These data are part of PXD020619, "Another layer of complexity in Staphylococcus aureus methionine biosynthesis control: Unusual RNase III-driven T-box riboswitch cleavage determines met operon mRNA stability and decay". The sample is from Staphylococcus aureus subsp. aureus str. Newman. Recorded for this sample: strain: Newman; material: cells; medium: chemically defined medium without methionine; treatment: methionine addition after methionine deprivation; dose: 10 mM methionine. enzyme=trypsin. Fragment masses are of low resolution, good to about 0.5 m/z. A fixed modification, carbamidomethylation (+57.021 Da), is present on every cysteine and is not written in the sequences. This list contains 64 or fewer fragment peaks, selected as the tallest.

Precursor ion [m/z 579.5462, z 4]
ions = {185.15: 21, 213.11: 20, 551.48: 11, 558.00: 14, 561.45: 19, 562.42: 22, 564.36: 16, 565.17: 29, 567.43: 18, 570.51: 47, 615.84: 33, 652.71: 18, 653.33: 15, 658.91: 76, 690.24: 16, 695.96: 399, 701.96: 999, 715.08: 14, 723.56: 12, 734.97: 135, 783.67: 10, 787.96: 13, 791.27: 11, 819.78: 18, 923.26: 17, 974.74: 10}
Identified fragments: a2 at 185.15 | y16+++ at 615.84 | y17+++ at 658.91 | y18-H2O+++ at 695.96 | y18+++ at 701.96 | y19+++ at 734.97
Possible identities:
* LVEENGVEHEGELDR(+10.01)YPLAK(+8.01) [high]
PTMs: a heavy SILAC label on R15 and a heavy SILAC label on K20
Chemical formula: C88[13C]12H157N21[15N]6O35
Calculated monoisotopic mass: 2314.1560 Da
Precursor error: -0.1 ppm
Bond coverage: 4 of 19
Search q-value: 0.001
Source protein: DNA-directed RNA polymerase subunit beta (rpoB, A6QEJ4)
Residues: 694-713
Order not shown by the fragments: N5-K20